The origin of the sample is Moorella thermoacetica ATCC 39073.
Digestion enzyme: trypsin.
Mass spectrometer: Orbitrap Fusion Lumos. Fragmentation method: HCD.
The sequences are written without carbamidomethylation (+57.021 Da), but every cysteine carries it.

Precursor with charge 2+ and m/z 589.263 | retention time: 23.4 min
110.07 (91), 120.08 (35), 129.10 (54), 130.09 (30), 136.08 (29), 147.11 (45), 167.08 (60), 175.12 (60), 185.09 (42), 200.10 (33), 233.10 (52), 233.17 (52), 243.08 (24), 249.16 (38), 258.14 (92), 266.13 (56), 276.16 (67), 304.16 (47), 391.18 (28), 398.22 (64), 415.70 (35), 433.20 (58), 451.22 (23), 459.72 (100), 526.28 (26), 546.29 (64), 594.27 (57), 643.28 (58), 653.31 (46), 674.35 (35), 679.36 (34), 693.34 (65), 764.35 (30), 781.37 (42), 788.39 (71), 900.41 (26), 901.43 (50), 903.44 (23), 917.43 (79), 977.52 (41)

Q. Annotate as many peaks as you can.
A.
y1	175.12
a2	233.10
b2-H2O	243.08
y2	304.16
y3	433.20
y4	546.29
y5	674.35
y6	788.39
y7-NH3	900.41
y7	917.43

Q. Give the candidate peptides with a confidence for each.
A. EMENQLEER
Conf.: high, 99%
Runners-up: none
Probable second peptide in the scan: FLHQYVDEK, charge 2, m/z 589.80; its peaks: y1 147.11, y2 276.16, y3 391.18, b3 398.22, b4 526.28, y5 653.31, y6 781.37, b7 903.44